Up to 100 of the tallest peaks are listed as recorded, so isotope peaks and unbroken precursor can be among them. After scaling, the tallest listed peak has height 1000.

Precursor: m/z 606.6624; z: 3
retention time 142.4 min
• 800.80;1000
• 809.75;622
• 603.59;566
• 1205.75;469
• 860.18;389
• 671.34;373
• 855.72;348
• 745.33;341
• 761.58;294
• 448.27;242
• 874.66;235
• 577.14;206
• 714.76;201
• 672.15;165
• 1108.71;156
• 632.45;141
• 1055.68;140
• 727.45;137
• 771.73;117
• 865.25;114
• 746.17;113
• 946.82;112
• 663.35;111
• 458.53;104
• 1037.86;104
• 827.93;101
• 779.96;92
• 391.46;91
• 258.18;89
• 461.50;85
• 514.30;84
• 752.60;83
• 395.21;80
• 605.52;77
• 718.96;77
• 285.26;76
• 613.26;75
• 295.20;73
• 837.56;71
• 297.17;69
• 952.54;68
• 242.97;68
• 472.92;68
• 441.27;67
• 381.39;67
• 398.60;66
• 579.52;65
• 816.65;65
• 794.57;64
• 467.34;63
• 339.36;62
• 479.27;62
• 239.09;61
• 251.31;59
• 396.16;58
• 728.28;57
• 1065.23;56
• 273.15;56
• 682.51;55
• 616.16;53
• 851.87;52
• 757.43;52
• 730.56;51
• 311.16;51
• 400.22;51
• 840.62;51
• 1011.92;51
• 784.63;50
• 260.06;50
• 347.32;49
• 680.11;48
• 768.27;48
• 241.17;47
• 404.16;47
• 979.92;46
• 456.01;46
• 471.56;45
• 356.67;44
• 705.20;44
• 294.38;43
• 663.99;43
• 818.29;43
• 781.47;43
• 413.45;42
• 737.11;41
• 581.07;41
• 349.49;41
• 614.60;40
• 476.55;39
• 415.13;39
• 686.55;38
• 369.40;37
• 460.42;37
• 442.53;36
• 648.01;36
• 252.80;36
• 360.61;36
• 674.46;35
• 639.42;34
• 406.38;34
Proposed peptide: VTQFHPPHIEIQMLK
Certainty: confident
Runners-up: none close
Modifications: none
Molecular formula: C84H132N22O21S
Cleavages seen: 10 of 14
Source protein: Beta-2-microglobulin (B2m, P01887)
Location: 47-61
Order not fixed by the main ion series: F4-H5, P7-H8, I11-Q12, L14-K15
Interpreted peaks: 809.75 -> y13++; 603.59 -> y10++; 1205.75 -> y10; 860.18 -> y14++; 745.33 -> y12++; 761.58 -> y6; 448.27 -> a4 or y11+++; 874.66 -> y7; 714.76 -> b12++; 1108.71 -> y9; 632.45 -> y5; 779.96 -> b13++; 391.46 -> y3; 472.92 -> b8++

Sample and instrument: Derived from Mus musculus. The sample: material: culture supernatant (secretome). Protease for the digest: trypsin. These spectra were measured on Q Exactive. Fragment tolerance: 0.5 m/z.